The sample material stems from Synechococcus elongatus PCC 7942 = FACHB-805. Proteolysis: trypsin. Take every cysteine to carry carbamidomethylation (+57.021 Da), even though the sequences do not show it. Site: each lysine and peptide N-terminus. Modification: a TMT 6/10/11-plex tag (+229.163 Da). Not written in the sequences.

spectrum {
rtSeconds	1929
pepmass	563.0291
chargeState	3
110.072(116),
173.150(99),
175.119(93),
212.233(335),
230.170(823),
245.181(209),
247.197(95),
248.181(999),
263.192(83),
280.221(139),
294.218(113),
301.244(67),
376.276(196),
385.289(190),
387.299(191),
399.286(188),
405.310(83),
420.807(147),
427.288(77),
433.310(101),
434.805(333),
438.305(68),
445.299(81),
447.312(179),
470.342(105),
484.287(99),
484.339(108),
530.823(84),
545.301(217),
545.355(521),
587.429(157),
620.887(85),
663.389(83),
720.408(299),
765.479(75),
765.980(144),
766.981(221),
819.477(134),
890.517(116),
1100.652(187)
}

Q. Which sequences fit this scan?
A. KPLAVGSEAK, 99%

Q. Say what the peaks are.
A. 376.276 -> y1, 447.312 -> y2, 663.389 -> y4, 720.408 -> y5, 819.477 -> y6, 890.517 -> y7, 1100.652 -> y9, 587.429 -> b1, 294.218 -> b1++, 399.286 -> b3++, 434.805 -> b4++, 484.339 -> b5++, 620.887 -> b8++, 230.170 -> cleaved tag

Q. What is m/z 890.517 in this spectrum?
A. The ion y7 gives the peak at m/z 890.517; it corresponds to the last 7 residues (AVGSEAK), charge 1+.

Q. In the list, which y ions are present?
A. y1, y2, y4, y5, y6, y7 and y9.

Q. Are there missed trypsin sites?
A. None.

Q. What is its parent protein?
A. Cell shape-determining protein MreB (mreB, Q31RI7), residues 47 to 56.